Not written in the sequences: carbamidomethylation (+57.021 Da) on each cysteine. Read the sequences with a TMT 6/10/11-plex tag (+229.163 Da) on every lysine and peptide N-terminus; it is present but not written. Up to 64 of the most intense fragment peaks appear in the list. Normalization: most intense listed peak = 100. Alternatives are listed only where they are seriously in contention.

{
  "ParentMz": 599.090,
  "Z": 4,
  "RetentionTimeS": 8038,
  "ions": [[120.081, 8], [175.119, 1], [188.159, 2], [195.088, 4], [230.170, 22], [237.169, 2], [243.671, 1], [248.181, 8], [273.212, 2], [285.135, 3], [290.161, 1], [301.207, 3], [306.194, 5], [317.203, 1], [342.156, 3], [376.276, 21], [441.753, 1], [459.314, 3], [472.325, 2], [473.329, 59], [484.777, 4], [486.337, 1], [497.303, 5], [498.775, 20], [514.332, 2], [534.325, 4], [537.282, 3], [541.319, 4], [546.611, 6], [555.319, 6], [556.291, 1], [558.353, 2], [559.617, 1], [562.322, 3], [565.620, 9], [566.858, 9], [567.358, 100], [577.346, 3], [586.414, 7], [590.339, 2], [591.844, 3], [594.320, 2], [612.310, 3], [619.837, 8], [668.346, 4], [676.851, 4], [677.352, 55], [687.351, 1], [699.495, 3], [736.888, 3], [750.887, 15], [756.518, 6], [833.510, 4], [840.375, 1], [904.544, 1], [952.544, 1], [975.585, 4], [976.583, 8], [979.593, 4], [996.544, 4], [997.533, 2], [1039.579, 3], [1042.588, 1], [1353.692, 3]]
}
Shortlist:
* RGAPPSSNIEDFHGLLPK: very strong, 99%
Monoisotopic mass: 2392.3269 Da
Explained intensity: 57%
Backbone bonds with an ion: 13 of 17
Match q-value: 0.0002
Source protein: Matrin-3 (MATR3, P43243)
Residues: 270-287
Peaks accounted for: 376.28: y1, 473.33: y2, 237.17: y2²⁺, 586.41: y3, 699.50: y4, 756.52: y5, 514.33: b3, 306.19: b4²⁺, 441.75: b7²⁺, 996.54: b8, 498.78: b8²⁺, 555.32: b9²⁺, 619.84: b10²⁺, 1353.69: b11, 677.35: b11²⁺, 750.89: b12²⁺, 546.61: b13³⁺, 565.62: b14³⁺, 497.30: b3-NH3, 668.35: b11-H2O²⁺, 486.34: a3, 195.09: internal HG, 285.14: internal FH, 342.16: internal FHG, 120.08: F immonium, 230.17: cleaved tag

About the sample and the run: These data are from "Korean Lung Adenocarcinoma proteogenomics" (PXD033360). organism=Homo sapiens. The sample: material: lung tissue; clinical group: never-smoker lung adenocarcinoma without EGFR or ALK alteration; extract: tryptic peptides, high-pH reversed-phase fraction, global proteome; fraction: 1. Digested with trypsin. The fragmentation method was HCD, and the measurements were made on Q Exactive.